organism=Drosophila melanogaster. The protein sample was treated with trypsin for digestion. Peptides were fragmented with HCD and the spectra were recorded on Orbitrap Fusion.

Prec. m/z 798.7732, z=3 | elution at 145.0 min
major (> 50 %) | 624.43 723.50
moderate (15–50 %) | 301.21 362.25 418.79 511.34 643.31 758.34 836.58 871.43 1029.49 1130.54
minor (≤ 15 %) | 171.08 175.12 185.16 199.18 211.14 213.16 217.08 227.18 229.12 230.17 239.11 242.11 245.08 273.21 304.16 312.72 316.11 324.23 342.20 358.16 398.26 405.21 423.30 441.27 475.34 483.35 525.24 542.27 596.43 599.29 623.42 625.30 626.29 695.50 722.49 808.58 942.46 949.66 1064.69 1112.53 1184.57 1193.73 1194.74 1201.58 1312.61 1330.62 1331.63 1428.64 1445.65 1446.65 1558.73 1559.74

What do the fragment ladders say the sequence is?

The uncharged mass of the precursor at m/z 798.7732 (3+) is 2393.298 Da.

y series, C-terminal residue first, counted from water plus a proton (19.018):
y1 175.12: +156.10 = R
y2 304.16: +129.04 = E
y3 405.21: +101.05 = T
y4 542.27: +137.06 = H
y5 643.31: +101.04 = T
y6 758.34: +115.03 = D
y7 871.43: +113.09 = L/I
y8 942.46: +71.03 = A
y9 1029.49: +87.03 = S
y10 1130.54: +101.05 = T
y11 1201.58: +71.04 = A
y12 1330.62: +129.04 = E
y13 1445.65: +115.03 = D
y14 1558.73: +113.08 = L/I
Intact peptide (MH+) less the final y ion: 835.58 = residues left unassigned

b ions, from the N-terminus, starting at a proton (1.007):
b1 301.21: +300.20 = A with the terminal +229.16
b2 398.26: +97.05 = P
b3 511.34: +113.08 = L/I
b4 624.43: +113.09 = L/I
b5 723.50: +99.07 = V
b6 836.58: +113.08 = L/I
b7 949.66: +113.08 = L/I
b8 1064.69: +115.03 = D
b9 1193.73: +129.04 = E

The match is the peptide [+229.1629]-APIIVLLDEATSALDTHTER. Its calculated mass is 2393.300 Da. The masses do not tell L from I, so that choice is not read from the ladders.

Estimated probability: 0.99
Fragment matches:
175.12 y_1
185.16 IV-28 internal
199.18 II-28 internal
211.14 PI internal
213.16 IV internal
217.08 DT internal
227.18 II internal
229.12 LD internal
230.17 tag ion
239.11 TH internal
245.08 DE internal
273.21 a_1
301.21 b_1
304.16 y_2
316.11 DEA internal
324.23 PII internal
342.20 LLD internal
358.16 LDE internal
398.26 b_2
405.21 y_3
423.30 PIIV internal
441.27 VLLD internal
483.35 a_3
511.34 b_3
525.24 y_4-17
542.27 y_4
596.43 a_4
624.43 b_4
625.30 y_5-18
626.29 y_5-17
643.31 y_5
695.50 a_5
723.50 b_5
758.34 y_6
808.58 a_6
836.58 b_6
871.43 y_7
942.46 y_8
949.66 b_7
1029.49 y_9
1064.69 b_8
1112.53 y_10-18
1130.54 y_10
1193.73 b_9
1194.74 b_9 13C
1201.58 y_11
1312.61 y_12-18
1330.62 y_12
1331.63 y_12 13C
1445.65 y_13
1446.65 y_13 13C
1558.73 y_14
1559.74 y_14 13C